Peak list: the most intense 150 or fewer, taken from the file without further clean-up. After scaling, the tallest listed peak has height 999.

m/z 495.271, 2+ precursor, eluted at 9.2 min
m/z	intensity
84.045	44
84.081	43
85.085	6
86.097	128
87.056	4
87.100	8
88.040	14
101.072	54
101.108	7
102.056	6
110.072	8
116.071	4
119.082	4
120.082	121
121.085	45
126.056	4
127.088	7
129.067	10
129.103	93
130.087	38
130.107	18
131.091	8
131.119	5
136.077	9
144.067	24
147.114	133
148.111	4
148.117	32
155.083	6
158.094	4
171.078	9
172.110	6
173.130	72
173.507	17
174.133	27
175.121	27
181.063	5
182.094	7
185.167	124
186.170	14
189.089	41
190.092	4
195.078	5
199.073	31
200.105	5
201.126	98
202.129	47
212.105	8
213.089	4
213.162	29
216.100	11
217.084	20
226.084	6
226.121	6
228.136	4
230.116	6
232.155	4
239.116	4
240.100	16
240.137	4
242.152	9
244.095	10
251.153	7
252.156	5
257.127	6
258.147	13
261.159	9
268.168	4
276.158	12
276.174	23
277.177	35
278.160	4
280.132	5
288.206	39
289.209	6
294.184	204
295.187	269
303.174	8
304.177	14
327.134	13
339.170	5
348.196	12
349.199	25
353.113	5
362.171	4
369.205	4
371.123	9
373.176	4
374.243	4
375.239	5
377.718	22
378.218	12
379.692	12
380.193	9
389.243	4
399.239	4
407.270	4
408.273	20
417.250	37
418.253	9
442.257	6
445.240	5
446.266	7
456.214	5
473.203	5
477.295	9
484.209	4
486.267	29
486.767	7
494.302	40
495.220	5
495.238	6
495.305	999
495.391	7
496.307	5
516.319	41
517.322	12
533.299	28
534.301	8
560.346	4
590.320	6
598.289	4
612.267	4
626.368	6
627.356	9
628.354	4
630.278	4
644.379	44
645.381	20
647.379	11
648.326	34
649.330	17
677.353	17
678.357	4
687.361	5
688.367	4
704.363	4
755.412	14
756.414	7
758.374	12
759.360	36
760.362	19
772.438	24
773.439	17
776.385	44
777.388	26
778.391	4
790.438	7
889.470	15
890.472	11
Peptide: VLQDSGLEK with an M+1 precursor [high] or QAISSELNK [very low]
Another sequence also explains some of the peaks.
Calculated mass: 987.5237 Da | Neutral mass: 988.527 Da (M+1 peak) | Order not shown by the fragments: none
Fragment ions (top candidate): 147.114 [y1]; 276.158 [y2]; 389.243 [y3]; 446.266 [y4]; 533.299 [y5]; 648.326 [y6]; 776.385 [y7]; 889.470 [y8]; 445.240 [y8(2+)]; 213.162 [b2]; 129.103 [y1-H2O]; 130.087 [y1-NH3]; 258.147 [y2-H2O]; 758.374 [y7-H2O]; 759.360 [y7-NH3]; 379.692 [y7-H2O(2+)]; 185.167 [a2]; 373.176 [internal DSGL]; 84.045 [imm(E-H2O)]; 84.081 [imm(K-NH3)]; 86.097 [imm(L/I)]; 88.040 [imm(D)]; 101.072 [imm(Q)]; 101.108 [imm(K)]; 102.056 [imm(E)]; 85.085 [imm(K-NH3) iso1]; 87.100 [imm(L/I) iso1]; 130.107 [y1-H2O iso1]; 131.091 [y1-NH3 iso1]; 148.117 [y1 iso1]; 186.170 [a2 iso1]; 380.193 [y7-H2O(2+) iso1]; 534.301 [y5 iso1]; 649.330 [y6 iso1]; 760.362 [y7-NH3 iso1]; 777.388 [y7 iso1]; 778.391 [y7 iso2]; 890.472 [y8 iso1]
Likely co-fragmented peptide: DTQQVELR, charge 2, m/z 494.76; its peaks: 175.121 [y1]; 217.084 [b2]; 288.206 [y2]; 417.250 [y3]; 473.203 [b4]; 516.319 [y4]; 644.379 [y5]; 772.438 [y6]

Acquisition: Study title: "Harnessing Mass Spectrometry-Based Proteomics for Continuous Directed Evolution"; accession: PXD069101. The specimen is from Saccharomyces cerevisiae. Sample conditions: method: nano C18 LC, Orbitrap Fusion DDA, label-free. Enzyme: trypsin. How were the ions fragmented? By HCD.